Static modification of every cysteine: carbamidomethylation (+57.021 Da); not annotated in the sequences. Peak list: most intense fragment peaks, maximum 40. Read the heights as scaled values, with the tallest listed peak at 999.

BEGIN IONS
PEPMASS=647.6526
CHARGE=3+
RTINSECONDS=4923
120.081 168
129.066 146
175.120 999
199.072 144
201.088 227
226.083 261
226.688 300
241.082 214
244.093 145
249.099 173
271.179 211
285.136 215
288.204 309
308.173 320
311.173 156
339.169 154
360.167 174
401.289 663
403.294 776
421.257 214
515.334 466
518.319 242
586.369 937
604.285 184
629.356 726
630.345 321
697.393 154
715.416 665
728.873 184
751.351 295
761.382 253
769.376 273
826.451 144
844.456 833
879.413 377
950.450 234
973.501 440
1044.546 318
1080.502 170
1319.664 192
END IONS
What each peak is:
m/z 120.081: immonium F
m/z 175.120: y(1)
m/z 201.088: int AE
m/z 226.083: b(2)-H2O
m/z 244.093: b(2)
m/z 271.179: y(2)-NH3
m/z 285.136: int HF
m/z 288.204: y(2)
m/z 339.169: b(3)-H2O
m/z 401.289: y(3)
m/z 515.334: y(4)
m/z 586.369: y(5)
m/z 604.285: b(5)-H2O
m/z 697.393: y(6)-H2O
m/z 715.416: y(6)
m/z 728.873: y(12) 2+
m/z 751.351: b(6)-H2O
m/z 769.376: b(6)
m/z 826.451: y(7)-H2O
m/z 844.456: y(7)
m/z 879.413: b(7)-H2O
m/z 950.450: b(8)-H2O
m/z 973.501: y(8)
m/z 1044.546: y(9)
m/z 1319.664: y(11)
Match: ENIQHFQAEEEANLLR (99%)
Modifications: none
Theoretical neutral mass: 1939.9388 Da
Precursor mass error: -1.5 ppm
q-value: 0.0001
Protein match: Serine/threonine-protein kinase TAO1 (TAOK1, Q7L7X3)
Species: Homo sapiens

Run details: The material is from Homo sapiens. Sample conditions: strain: HEK293T; material: nuclear extract; extract: pull-down with biotinylated G4-containing core promoter DNA; treatment: vehicle (DMSO). The protease here was trypsin. MS instrument: Orbitrap Exploris 480 | fragmentation: HCD.